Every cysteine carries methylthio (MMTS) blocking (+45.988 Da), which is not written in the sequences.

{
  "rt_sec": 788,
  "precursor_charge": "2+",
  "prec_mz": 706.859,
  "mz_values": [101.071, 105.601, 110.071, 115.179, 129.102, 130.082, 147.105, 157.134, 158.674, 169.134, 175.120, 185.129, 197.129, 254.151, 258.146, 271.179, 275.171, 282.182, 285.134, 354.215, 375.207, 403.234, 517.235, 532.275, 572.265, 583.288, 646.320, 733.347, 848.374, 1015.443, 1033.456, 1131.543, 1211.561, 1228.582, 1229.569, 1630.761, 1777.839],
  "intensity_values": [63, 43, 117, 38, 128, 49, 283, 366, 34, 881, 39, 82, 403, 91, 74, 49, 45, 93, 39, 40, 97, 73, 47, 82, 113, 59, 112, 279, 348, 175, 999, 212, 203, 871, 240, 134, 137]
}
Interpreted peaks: 275.171 (y2 +QK), 403.234 (y3 +Q), 532.275 (y4 +E), 646.320 (y5 +N), 733.347 (y6 +S), 1131.543 (y10), 1228.582 (y11 +P), 185.129 (b2 +AL), 282.182 (b3 +P), 129.102 (y1-H2O), 258.146 (y2-NH3), 1015.443 (y9-NH3), 1211.561 (y11-NH3), 157.134 (a2), 254.151 (internal PVG), 583.288 (internal PVGQNS), 101.071 (Q immonium)
Proposed sequence: ALPVGQNSNEQQK
Confidence: confident
Mods: none
Share of listed intensity explained: 42%
Backbone bonds with an ion: 7 of 12
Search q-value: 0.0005
Protein match: Vitellogenin (EOD39_12989, A0A662YPP2)
Peptide ends: one end was not made by the enzyme

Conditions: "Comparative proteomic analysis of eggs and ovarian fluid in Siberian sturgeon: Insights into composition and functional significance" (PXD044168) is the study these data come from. Source organism: Acipenser baerii. Proteolysis was carried out with trypsin. What were the spectra measured on? Orbitrap Exploris 480.